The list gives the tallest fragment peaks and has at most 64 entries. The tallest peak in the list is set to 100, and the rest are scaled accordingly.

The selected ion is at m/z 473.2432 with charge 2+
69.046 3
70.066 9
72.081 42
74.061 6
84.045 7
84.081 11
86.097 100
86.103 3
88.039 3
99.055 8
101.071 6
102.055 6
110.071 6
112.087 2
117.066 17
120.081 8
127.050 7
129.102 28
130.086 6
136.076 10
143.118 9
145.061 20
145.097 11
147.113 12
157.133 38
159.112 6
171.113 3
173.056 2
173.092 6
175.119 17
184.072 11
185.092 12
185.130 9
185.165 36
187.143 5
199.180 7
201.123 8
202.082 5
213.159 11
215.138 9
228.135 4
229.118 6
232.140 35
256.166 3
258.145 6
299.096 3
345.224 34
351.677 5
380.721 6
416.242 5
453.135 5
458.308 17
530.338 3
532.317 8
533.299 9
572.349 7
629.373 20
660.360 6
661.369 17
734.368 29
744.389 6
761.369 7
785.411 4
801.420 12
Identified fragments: 86.097 L/I immonium; 88.039 D immonium; 112.087 R-NH3 immonium; 117.066 a2+; 127.050 b2-H2O+; 145.061 b2+; 175.119 y1+; 184.072 b3-H2O+; 202.082 b3+; 232.140 y2+; 299.096 b4-H2O+; 345.224 y3+; 458.308 y4+; 572.349 y5+; 629.373 y6+; 801.420 y8+
Likeliest peptide: GSGDGNIIGR
Match confidence: 99%
Chemical formula: C37H64N14O15; Precursor mass error: +4.5 ppm; Bonds covered: 8 of 9; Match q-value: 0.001; Measured neutral mass: 944.472 Da

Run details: Enzymatic digestion was performed using trypsin. Recorded on Q Exactive HF.